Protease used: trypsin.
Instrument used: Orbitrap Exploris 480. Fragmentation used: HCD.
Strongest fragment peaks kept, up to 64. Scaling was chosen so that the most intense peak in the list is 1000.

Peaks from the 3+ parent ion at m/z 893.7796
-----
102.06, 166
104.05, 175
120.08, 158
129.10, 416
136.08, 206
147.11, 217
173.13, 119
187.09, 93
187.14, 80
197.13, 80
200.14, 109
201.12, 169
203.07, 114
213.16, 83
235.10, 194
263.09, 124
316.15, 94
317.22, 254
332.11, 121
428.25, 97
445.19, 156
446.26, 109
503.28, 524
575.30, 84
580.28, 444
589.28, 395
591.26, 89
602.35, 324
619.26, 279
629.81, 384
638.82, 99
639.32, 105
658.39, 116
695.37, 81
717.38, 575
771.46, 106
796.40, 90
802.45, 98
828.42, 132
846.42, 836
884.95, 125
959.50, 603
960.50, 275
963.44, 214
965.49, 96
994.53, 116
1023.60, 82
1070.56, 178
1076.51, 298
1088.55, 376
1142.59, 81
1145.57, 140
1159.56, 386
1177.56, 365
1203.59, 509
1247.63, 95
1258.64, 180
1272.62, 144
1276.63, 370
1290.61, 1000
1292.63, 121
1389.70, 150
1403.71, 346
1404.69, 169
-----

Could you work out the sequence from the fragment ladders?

Precursor record: m/z 893.7796 | charge 3+ | neutral mass 2678.317 Da.

y ladder as read from the C-terminus, with water plus a proton (19.018) as the base:
y1 147.11: +128.09 = K
y3 317.22: +170.11 = tentatively A + V, or G + L/I, order unknown
y4 446.26: +129.04 = E
y5 503.28: +57.02 = G
y6 602.35: +99.07 = V
y7 717.38: +115.03 = D
y8 846.42: +129.04 = E
y9 959.50: +113.08 = L/I
y10 1088.55: +129.05 = E
y11 1203.59: +115.04 = D
y12 1290.61: +87.02 = S
y13 1403.71: +113.10 = L/I
Remainder from the last y ion to MH+: 1275.61 = an unresolved gap

b series, reading in from the N-terminus, initial value a proton (1.007):
b2 263.09: +262.08 = tentatively D + F, or M + M, order unknown
b 619.26: +356.17 = an unresolved gap
b 963.44: +344.18 = an unresolved gap
b 1076.51: +113.07 = L/I
b 1177.56: +101.05 = T
b 1276.63: +99.07 = V
b 1389.70: +113.07 = L/I

Putting the steps together: <gap 262.08><gap 356.17><gap 344.18>LTVLSDELEDVGE<gap 170.11>K. This is not a full sequence. L = Leu or Ile.

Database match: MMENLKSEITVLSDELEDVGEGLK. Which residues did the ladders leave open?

262.08 Da is MM, whose residues add up to 262.081.
356.17 Da is ENL, whose residues add up to 356.170.
344.18 Da is KSE, whose residues add up to 344.170.
170.11 Da is GL, whose residues add up to 170.106.
Total: 2678.303 Da calculated, 2678.317 Da from the precursor.

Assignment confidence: 0.99
Identified fragments: 147.11 -> y1, 317.22 -> y3, 446.26 -> y4, 503.28 -> y5, 602.35 -> y6, 717.38 -> y7, 846.42 -> y8, 959.50 -> y9, 1088.55 -> y10, 1203.59 -> y11, 1290.61 -> y12, 1403.71 -> y13, 263.09 -> b2, 619.26 -> b5, 963.44 -> b8, 1076.51 -> b9, 1177.56 -> b10, 589.28 -> b10++, 1276.63 -> b11, 638.82 -> b11++, 1389.70 -> b12, 796.40 -> b14++, 129.10 -> y1-H2O, 428.25 -> y4-H2O, 828.42 -> y8-H2O, 1070.56 -> y10-H2O, 1159.56 -> b10-H2O, 580.28 -> b10-H2O++, 1258.64 -> b11-H2O, 629.81 -> b11-H2O++, 235.10 -> a2, 173.13 -> TV-CO internal, 201.12 -> TV internal, 203.07 -> SD internal, 213.16 -> VL internal, 316.15 -> LSD internal, 332.11 -> SDE internal, 445.19 -> LSDE internal, 102.06 -> imm. E, 104.05 -> imm. M, 639.32 -> b11++ M+1